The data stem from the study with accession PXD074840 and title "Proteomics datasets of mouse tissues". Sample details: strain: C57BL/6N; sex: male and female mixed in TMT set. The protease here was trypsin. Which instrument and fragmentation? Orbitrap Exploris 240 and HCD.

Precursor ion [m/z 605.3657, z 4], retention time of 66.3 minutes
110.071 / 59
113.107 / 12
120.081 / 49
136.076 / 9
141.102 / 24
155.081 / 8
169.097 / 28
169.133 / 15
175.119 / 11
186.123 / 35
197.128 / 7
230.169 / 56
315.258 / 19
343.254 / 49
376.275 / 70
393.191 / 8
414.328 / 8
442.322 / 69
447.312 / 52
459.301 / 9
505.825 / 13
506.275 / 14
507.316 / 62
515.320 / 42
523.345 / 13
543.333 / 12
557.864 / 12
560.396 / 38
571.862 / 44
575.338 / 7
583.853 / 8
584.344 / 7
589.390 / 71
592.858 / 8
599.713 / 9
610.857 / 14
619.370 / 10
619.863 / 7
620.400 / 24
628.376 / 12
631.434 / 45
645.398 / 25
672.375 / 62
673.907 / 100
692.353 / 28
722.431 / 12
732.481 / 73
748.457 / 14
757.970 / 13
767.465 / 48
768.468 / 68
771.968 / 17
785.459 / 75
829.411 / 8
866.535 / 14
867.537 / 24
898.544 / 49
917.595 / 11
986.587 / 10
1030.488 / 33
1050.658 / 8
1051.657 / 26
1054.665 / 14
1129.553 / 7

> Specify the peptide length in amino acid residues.
15 amino acid residues.

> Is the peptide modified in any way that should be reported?
Yes, this peptide carries a TMT 6/10/11-plex tag on the N-terminus, a TMT 6/10/11-plex tag on K3 and a TMT 6/10/11-plex tag on K15.

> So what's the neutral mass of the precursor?
It is 2417.434 Da, since (m/z − 1.00728) × 4 gives that value.

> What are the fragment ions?
* 376.275 = y1
* 507.316 = y2
* 620.400 = y3
* 748.457 = y4
* 343.254 = b1
* 515.320 = b5^2
* 571.862 = b6^2
* 645.398 = b7^2
* 673.907 = b8^2
* 722.431 = b9^2
* 771.968 = b10^2
* 315.258 = a1
* 120.081 = F immonium
* 230.169 = tag ion

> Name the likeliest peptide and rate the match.
[TMT6plex]-IAK[TMT6plex]EEIFGPVQQIMK[TMT6plex] - 98%

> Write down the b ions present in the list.
b1, b5, b6, b7, b8, b9 and b10.